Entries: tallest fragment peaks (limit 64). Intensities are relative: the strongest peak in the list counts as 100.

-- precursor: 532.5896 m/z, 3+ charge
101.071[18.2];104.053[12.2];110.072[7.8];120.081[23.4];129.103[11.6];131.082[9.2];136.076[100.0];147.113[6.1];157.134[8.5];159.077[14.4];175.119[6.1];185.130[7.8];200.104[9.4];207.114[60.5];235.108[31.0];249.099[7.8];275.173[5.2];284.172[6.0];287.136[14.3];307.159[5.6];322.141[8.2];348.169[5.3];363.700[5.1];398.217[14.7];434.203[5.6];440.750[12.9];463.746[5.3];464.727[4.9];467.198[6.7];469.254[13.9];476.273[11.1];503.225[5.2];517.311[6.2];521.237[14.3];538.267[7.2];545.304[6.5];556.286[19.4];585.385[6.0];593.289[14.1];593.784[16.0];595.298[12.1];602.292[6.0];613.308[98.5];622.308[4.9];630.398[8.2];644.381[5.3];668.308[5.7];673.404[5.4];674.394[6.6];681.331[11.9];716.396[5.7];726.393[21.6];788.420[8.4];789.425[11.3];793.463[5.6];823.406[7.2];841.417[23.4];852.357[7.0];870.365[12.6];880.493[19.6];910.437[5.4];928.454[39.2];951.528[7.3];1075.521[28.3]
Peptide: YASAQFSDIGSAGGHK - 99%
Modifications: none | Theoretical neutral mass: 1594.7376 Da | Precursor mass error: +5.9 ppm | Matched intensity: 79% | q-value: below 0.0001 | From protein: DHH family protein (DVU_0456, Q72EW2) | Residues: 280-295 | Taxon: Nitratidesulfovibrio vulgaris | Observed mass: 1594.747 Da | Stretches of unproven order: Y1-A2
Fragment assignments: imm(Q) = 101.071 | imm(H) = 110.072 | imm(F) = 120.081 | y1-H2O = 129.103 | int AS-CO = 131.082 | imm(Y) = 136.076 | y1 = 147.113 | int AS = 159.077 | int AQ = 200.104 | a2 = 207.114 | b2 = 235.108 | y2 = 284.172 | int SAQ = 287.136 | y7++ = 307.159 | b3 = 322.141 | y8++ = 363.700 | y4 = 398.217 | int SAQF = 434.203 | y10++ = 464.727 | y5 = 469.254 | b5-H2O = 503.225 | b5 = 521.237 | y11++ = 538.267 | y6 = 556.286 | y12-H2O++ = 593.289 | y12-NH3++ = 593.784 | y7-H2O = 595.298 | y12++ = 602.292 | y7 = 613.308 | b6 = 668.308 | y14++ = 681.331 | y8 = 726.393 | y9-H2O = 823.406 | y9 = 841.417 | b8-H2O = 852.357 | b8 = 870.365 | y10-H2O = 910.437 | y10 = 928.454 | y11 = 1075.521
Likely also present: LASYLDKVR, charge 2, m/z 532.81; its peaks: y1 = 175.119 | b2 = 185.130 | y4 = 517.311 | y5 = 630.398 | y6 = 793.463 | y7 = 880.493 | y8 = 951.528

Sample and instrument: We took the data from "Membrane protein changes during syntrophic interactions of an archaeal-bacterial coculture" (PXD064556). Organisms in this study: Nitratidesulfovibrio vulgaris str. Hildenborough and Methanococcus maripaludis S2. Recorded for this sample: material: whole cells; medium: CCMA medium, anaerobic, 37 °C; time: stationary phase. The digestion used trypsin. Mass spectrometer: Orbitrap Exploris 480. Fragmentation method: HCD.